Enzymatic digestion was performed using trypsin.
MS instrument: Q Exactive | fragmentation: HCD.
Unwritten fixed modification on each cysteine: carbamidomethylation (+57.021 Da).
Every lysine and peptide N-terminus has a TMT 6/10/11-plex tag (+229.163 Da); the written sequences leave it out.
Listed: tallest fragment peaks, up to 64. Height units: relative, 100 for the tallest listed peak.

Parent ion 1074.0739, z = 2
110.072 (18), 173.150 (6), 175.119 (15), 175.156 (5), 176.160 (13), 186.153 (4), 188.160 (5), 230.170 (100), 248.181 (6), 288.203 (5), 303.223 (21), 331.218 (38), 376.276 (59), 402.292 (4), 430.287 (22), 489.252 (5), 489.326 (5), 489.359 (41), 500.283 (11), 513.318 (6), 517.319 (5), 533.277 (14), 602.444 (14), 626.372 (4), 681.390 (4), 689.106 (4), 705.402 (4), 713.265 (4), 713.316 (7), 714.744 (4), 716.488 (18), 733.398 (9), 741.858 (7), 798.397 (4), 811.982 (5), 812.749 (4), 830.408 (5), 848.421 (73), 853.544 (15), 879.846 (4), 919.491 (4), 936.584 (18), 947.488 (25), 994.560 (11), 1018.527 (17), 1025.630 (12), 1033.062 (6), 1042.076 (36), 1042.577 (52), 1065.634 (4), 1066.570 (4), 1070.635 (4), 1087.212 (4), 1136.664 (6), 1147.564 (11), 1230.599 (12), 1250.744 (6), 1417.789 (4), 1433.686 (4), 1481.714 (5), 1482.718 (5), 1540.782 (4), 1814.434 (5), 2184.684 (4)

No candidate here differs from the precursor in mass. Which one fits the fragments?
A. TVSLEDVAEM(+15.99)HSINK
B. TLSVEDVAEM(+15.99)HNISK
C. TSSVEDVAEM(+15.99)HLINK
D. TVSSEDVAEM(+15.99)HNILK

Answer: D

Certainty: 99%
Labelled peaks:
376.276,y(1)
489.359,y(2)
602.444,y(3)
716.488,y(4)
853.544,y(5)
331.218,b(1)
430.287,b(2)
517.319,b(3)
733.398,b(5)
848.421,b(6)
947.488,b(7)
1018.527,b(8)
1147.564,b(9)
936.584,y(6)-CH4SO
1136.664,y(8)-CH4SO
830.408,b(6)-H2O
1230.599,b(10)-CH4SO
1481.714,b(12)-CH4SO
303.223,a(1)
402.292,a(2)
489.326,a(3)
705.402,a(5)
919.491,a(7)
1042.076,parent-CH4SO++
110.072,H immonium
230.170,tag ion
1042.577,parent-CH4SO++ 13C
1482.718,b(12)-CH4SO 13C